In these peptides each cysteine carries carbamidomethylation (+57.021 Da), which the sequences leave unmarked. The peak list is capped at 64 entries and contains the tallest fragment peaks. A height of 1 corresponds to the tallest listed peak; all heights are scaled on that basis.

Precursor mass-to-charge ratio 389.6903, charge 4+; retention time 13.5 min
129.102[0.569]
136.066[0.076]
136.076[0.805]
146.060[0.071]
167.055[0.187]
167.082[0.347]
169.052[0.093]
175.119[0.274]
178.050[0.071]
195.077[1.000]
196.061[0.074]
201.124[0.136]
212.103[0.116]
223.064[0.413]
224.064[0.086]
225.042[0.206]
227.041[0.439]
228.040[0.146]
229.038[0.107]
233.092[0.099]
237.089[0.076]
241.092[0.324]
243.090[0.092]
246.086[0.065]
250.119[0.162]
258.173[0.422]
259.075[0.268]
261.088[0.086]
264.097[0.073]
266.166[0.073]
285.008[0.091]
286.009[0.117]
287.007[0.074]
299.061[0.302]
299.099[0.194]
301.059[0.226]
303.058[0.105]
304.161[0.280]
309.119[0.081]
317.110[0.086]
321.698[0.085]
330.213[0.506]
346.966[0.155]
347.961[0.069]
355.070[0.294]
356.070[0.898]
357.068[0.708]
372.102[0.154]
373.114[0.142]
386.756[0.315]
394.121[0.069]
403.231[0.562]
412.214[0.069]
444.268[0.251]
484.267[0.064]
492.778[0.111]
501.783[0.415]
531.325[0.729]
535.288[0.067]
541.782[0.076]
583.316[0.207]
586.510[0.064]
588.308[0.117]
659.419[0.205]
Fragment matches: 175.119 y1, 304.161 y2, 403.231 y3, 531.325 y4, 266.166 y4^2, 659.419 y5, 330.213 y5^2, 386.756 y6^2, 258.173 y6^3, 444.268 y7^2, 501.783 y8^2, 583.316 y9^2, 321.698 y5-NH3^2, 492.778 y8-H2O^2, 259.075 b2-H2O, 373.114 b3-H2O, 394.121 int(YDD), 136.076 imm. Y
Best match: EM(+15.99)NYDDLKKVER - near certain, 99%
Modified residues: oxidation on M2 | Calculated monoisotopic mass: 1554.7348 Da | Backbone bonds with an ion: 9 of 11

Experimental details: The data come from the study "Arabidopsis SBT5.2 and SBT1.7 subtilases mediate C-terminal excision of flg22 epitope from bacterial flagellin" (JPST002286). Experimental condition: organism: Arabidopsis thaliana; strain: Columbia; material: native 2D gel piece of submerged culture medium; genotype: wild type; medium: B5 liquid medium with 1% sucrose; extract: in-gel Lys-C/trypsin digest; in-gel activity: negative control spot. Peptides were produced with trypsin as the protease. MS2 spectra: HCD, acquired on Q Exactive.